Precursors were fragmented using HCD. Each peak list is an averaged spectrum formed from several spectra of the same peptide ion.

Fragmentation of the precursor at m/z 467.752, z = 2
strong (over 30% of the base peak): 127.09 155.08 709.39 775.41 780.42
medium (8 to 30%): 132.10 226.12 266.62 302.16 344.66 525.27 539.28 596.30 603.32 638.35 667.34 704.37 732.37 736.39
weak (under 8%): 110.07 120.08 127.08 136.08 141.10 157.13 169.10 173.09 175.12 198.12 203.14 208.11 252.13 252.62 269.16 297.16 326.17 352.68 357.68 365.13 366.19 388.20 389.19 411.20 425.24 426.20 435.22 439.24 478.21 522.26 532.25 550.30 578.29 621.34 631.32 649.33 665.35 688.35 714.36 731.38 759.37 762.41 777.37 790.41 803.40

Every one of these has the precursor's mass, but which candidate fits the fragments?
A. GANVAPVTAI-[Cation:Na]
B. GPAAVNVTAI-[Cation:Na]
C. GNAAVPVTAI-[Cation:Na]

GPAAVNVTAI-[Cation:Na], labeled B. Per candidate, the matched b and y ions number 2 for A, 9 for B and 3 for C.

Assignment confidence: secure
Peaks accounted for: 127.09 [a2+], 136.08 [y1-H2O+], 141.10 [PA-CO internal], 155.08 [b2+], 169.10 [PA internal], 173.09 [TA internal], 198.12 [a3+], 208.11 [b3-H2O+], 226.12 [b3+], 269.16 [a4+], 297.16 [b4+], 326.17 [y3+], 425.24 [y4+], 522.26 [y5-NH3+], 539.28 [y5+], 638.35 [y6+], 709.39 [y7+], 762.41 [y8-H2O+], 780.42 [y8+]